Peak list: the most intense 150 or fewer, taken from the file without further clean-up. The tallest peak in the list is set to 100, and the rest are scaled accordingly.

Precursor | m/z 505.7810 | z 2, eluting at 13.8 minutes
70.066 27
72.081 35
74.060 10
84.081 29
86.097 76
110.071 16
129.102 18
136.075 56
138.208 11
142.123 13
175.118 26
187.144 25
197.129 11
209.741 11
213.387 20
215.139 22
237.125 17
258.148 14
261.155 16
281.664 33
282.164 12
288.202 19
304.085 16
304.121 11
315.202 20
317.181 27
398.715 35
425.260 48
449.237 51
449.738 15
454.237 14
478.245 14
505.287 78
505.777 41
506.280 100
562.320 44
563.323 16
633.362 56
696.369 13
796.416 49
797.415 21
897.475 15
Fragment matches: y1 = 175.118, y2 = 288.202, y3 = 425.260, y4 = 562.320, y4^2 = 281.664, y5 = 633.362, y5^2 = 317.181, y6 = 796.416, y6^2 = 398.715, y7 = 897.475, b2 = 215.139, b4 = 449.237, b2-18 = 197.129, a2 = 187.144, parent^2 = 505.777, T immonium = 74.060, L/I immonium = 86.097, H immonium = 110.071, Y immonium = 136.075, y4^2 isotope = 282.164, y4 isotope = 563.323, y6 isotope = 797.415
Interpretation: LTYAHHLR
Confidence: 99%
Could also be: none
Formula: C46H71N15O11
Calculated monoisotopic mass: 1009.5457 Da
Precursor mass error: +1.7 ppm
Share of listed intensity explained: 59%
Backbone bonds with an ion: 7 of 7
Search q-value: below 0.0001
Observed mass: 1009.547 Da
Order taken from the database: none

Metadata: In terms of species, the sample is from Maribacter sp. MAR_2009_72. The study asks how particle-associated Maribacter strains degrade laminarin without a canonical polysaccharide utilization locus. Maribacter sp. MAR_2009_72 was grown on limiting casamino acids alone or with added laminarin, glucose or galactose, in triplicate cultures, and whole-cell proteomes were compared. Cells pelleted, bead-beating lysis, short SDS-PAGE run, in-gel trypsin digestion, C18 desalting; EASY-nLC 1200 with self-packed C18 column, 85 min gradient, Q Exactive HF data-dependent top 15 acquisition, label-free quantification. Sample conditions: strain: MAR_2009_72 (DSM 29384); material: cells; medium: HaHa_100V with 0.3 g/L casamino acids; treatment: galactose; dose: 2 g/L; time: harvest at OD600 0.25. Proteolytic enzyme: trypsin. The mass spectrometer used was Q Exactive HF, with HCD as the fragmentation method.